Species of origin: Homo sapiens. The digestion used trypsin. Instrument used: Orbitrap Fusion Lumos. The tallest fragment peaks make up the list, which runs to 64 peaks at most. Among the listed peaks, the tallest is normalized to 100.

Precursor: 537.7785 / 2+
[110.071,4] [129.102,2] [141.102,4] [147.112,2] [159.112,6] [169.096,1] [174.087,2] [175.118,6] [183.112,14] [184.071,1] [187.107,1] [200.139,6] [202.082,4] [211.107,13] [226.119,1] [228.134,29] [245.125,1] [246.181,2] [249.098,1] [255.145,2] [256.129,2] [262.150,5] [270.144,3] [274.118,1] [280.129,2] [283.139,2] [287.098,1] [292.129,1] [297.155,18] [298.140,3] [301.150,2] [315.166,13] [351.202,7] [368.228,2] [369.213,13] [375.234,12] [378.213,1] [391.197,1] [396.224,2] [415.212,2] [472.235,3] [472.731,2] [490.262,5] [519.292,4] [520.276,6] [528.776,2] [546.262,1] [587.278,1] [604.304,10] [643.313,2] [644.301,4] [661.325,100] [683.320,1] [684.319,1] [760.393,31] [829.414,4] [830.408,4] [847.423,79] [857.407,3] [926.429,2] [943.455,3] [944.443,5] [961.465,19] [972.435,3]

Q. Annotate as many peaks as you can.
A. y1 +R = 175.12; y2 +S = 262.15; y3 +L = 375.23; y4 +D = 490.26; y5 +N = 604.30; y6 +G = 661.33; y7 +V = 760.39; y8 +S = 847.42; y9 +N = 961.47; b2 +LN = 228.13; b3 +S = 315.17; y2-NH3 = 245.13; y5-NH3 = 587.28; y6-H2O = 643.31; y6-NH3 = 644.30; y8-H2O = 829.41; y8-H2O++ = 415.21; y9-H2O = 943.46; y9-NH3 = 944.44; y9-H2O++ = 472.24; b2-NH3 = 211.11; b3-H2O = 297.16; b3-NH3 = 298.14; b4-H2O = 396.22; a2 = 200.14; p-H2O++ = 528.78; SV-CO internal = 159.11; SV-H2O internal = 169.10; NS-CO internal = 174.09; NS-H2O internal = 184.07; SV internal = 187.11; NS internal = 202.08; NSV-H2O internal = 283.14; GND internal = 287.10; NSV internal = 301.15

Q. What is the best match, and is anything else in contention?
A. LNSVGNDLSR 0.99

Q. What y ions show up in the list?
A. y1, y2, y3, y4, y5, y6, y7, y8 and y9.

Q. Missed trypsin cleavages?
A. The peptide contains none.